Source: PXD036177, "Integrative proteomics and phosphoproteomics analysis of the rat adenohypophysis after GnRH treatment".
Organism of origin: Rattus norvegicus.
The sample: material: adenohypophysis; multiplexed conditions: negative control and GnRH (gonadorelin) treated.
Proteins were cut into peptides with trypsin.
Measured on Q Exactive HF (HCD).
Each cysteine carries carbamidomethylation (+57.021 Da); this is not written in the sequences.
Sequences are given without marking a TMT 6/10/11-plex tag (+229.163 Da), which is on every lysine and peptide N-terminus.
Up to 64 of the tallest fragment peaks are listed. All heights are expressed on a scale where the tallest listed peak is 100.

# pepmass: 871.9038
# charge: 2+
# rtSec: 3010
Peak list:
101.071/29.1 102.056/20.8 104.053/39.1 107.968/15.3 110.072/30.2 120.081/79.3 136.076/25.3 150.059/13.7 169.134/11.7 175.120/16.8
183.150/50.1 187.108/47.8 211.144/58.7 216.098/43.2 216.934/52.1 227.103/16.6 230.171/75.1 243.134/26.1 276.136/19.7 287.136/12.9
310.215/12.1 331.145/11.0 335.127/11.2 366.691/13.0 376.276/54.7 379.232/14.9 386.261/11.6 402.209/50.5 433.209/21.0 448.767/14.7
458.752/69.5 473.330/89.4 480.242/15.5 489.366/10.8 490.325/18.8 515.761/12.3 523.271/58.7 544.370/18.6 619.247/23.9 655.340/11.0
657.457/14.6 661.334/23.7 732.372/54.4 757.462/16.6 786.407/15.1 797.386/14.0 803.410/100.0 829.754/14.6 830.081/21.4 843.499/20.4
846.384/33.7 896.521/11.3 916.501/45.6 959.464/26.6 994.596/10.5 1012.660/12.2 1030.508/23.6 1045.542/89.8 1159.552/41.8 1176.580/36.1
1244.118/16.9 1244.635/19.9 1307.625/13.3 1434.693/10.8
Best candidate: DTSGAAALEMMSQAM (confident)
Modifications: only the fixed ones
Chemical formula: C67[13C]4H120N17[15N]O26S3
Calculated mass: 1741.7888 Da
Precursor neutral mass: 1741.793 Da
Marked peaks: 803.410 b7, 1045.542 b9, 230.171 whole tag, 732.372 b6, 916.501 b8, 216.098 int(SGA), 104.053 imm M, 1176.580 b10, 101.071 imm Q, 661.334 b5, 102.056 imm E, 150.059 y1, 1307.625 b11, 287.136 int(SQA), 331.145 y3-18